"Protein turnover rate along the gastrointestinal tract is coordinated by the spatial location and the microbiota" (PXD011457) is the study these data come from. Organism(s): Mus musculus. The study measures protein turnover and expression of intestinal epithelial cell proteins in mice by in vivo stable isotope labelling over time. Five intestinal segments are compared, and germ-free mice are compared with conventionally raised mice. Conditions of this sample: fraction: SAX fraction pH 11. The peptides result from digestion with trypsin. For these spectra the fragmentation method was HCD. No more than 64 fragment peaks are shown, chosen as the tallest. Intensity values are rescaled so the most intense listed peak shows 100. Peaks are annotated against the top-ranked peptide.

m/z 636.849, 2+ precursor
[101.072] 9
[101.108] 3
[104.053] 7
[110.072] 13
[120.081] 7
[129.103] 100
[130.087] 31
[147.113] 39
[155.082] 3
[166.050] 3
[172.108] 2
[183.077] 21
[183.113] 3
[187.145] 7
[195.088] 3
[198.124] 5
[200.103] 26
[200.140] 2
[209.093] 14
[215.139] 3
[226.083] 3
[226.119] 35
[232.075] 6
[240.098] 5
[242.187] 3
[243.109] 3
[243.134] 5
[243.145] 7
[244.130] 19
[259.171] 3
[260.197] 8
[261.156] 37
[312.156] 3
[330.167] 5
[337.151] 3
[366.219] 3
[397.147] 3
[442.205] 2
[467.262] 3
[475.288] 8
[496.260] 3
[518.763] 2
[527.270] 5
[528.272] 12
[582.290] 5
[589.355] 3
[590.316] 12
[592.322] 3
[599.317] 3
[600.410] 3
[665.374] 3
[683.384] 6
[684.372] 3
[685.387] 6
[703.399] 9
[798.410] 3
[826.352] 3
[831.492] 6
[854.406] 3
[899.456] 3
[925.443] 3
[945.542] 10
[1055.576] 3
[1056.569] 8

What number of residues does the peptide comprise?
The peptide has 11 residues.

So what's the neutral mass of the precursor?
The m/z less the proton mass (1.00728), all multiplied by 2, is 1271.683 Da.

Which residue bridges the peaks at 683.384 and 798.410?
A difference of 115.026 is observed; it matches aspartate (D), residue mass 115.027.

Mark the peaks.
147.113 is y1+, 261.156 is y2+, 475.288 is y4+, 590.316 is y5+, 703.399 is y6+, 831.492 is y7+, 945.542 is y8+, 200.103 is b2+, 442.205 is b4+, 683.384 is b6+, 798.410 is b7+, 899.456 is b8+, 129.103 is y1-H2O+, 130.087 is y1-NH3+, 243.145 is y2-H2O+, 244.130 is y2-NH3+, 685.387 is y6-H2O+, 1056.569 is y9-NH3+, 592.322 is y10-H2O++, 183.077 is b2-NH3+, 665.374 is b6-H2O+, 172.108 is a2+, 187.145 is int. TI-CO, 215.139 is int. TI, 242.187 is int. KL, 243.109 is int. QN, 312.156 is int. LDT-H2O, 330.167 is int. LDT, 101.072 is Imm-Q, 101.108 is Imm-K

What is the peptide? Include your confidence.
1. AQQNKLDTINK 0.99

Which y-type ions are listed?
y1, y2, y4, y5, y6, y7 and y8.